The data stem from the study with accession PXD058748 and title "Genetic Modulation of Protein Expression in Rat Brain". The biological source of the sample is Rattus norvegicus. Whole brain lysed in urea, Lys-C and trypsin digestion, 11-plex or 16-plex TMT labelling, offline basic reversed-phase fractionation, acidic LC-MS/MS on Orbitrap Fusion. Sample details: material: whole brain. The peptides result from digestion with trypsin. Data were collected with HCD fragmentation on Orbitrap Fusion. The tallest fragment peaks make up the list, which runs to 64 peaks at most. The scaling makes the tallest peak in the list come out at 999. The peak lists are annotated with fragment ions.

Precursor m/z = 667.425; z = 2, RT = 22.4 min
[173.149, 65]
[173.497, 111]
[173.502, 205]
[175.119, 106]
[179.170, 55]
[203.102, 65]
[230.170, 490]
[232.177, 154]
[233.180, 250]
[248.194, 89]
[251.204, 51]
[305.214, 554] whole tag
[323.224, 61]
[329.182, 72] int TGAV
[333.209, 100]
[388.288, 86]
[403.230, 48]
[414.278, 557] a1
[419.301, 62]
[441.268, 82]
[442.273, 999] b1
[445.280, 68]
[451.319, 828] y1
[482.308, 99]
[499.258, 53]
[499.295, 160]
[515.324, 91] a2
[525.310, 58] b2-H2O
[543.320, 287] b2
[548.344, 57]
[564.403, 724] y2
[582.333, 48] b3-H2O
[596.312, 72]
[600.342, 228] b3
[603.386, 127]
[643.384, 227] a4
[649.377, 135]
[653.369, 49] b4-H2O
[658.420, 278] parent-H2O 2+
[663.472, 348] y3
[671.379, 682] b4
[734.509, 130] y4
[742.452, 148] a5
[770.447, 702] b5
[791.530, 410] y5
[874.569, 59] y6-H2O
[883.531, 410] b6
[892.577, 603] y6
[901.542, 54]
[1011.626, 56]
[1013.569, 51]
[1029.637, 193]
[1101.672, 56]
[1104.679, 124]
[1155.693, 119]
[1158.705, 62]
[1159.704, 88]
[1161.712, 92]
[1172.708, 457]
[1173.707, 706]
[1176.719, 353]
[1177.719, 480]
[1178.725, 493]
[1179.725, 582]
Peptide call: (tmtpro)-HTGAVLK(tmtpro) - 0.99
PTMs: a TMTpro tag on the N-terminus and a TMTpro tag on K7
Molecular formula: C48[13C]14H106N12[15N]4O15
Share of listed intensity explained: 55%
Protein match: Dolichyl-diphosphooligosaccharide--protein glycosyltransferase subunit 1 (Rpn1, P07153)
Location: 250-256
Organism: Rattus norvegicus
Observed mass: 1332.835 Da
Residues the ladder does not order: none